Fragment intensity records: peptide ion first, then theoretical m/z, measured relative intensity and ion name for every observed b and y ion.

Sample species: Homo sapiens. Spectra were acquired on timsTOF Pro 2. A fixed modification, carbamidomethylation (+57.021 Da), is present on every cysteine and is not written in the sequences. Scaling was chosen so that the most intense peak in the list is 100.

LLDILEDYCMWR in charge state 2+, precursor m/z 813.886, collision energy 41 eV
342.202 41% <b3>;
455.286 93% <b4>;
492.239 57% <y3>;
568.370 64% <b5>;
652.269 82% <y4>;
815.333 67% <y5>;
930.360 79% <y6>;
975.503 49% <b8>;
1059.402 100% <y7>;
1172.486 24% <y8>;
1285.570 50% <y9>;
1400.597 43% <y10>

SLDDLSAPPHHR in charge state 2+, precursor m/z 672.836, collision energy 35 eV
316.150 66% <b3>;
431.177 79% <b4>;
643.342 80% <y5>;
714.379 84% <y6>;
801.411 100% <y7>

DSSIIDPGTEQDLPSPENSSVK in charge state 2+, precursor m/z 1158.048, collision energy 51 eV
403.182 94% <b4>;
516.266 67% <b5>;
534.288 100% <y5>;
760.384 71% <y7>;
944.468 47% <y9>

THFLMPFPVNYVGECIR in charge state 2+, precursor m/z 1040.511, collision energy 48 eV
239.114 24% <b2>;
386.182 54% <b3>;
499.266 34% <b4>;
630.307 100% <b5>;
634.298 4% <y5>;
727.360 31% <b6>;
874.428 12% <b7>;
971.481 44% <b8>;
1010.472 28% <y8>;
1109.541 26% <y9>;
1353.662 21% <y11>;
1450.715 4% <y12>;
1581.755 31% <y13>

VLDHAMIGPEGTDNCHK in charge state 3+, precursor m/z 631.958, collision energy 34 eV
284.172 9% <y2>;
328.187 8% <b3>;
387.664 15% <y6^2+>;
416.174 18% <y7^2+>;
444.202 32% <y3>;
465.246 13% <b4>;
529.222 48% <y9^2+>;
536.283 58% <b5>;
557.733 62% <y10^2+>;
558.245 44% <y4>;
614.275 23% <y11^2+>;
667.323 83% <b6>;
673.272 21% <y5>;
774.320 42% <y6>;
780.407 36% <b7>;
783.843 18% <y14^2+>;
831.341 100% <y7>;
837.429 86% <b8>;
841.357 16% <y15^2+>;
960.384 26% <y8>;
1057.437 22% <y9>;
1063.524 30% <b10>;
1114.458 10% <y10>;
1120.546 11% <b11>;
1221.593 11% <b12>;
1227.542 16% <y11>

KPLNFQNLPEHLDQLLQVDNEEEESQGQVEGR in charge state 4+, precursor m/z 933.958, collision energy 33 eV
361.183 100% <y3>;
430.715 54% <y8^2+>;
460.251 48% <y4>;
559.757 97% <y10^2+>;
588.310 52% <y5>;
645.331 53% <y6>;
773.390 49% <y7>;
842.452 41% <b7>;
860.422 38% <y8>;
894.476 39% <b15^2+>;
951.018 73% <b16^2+>;
955.536 41% <b8>;
989.465 25% <y9>;
1064.581 44% <b18^2+>;
1118.507 12% <y10>;
1122.095 77% <b19^2+>;
1247.550 26% <y11>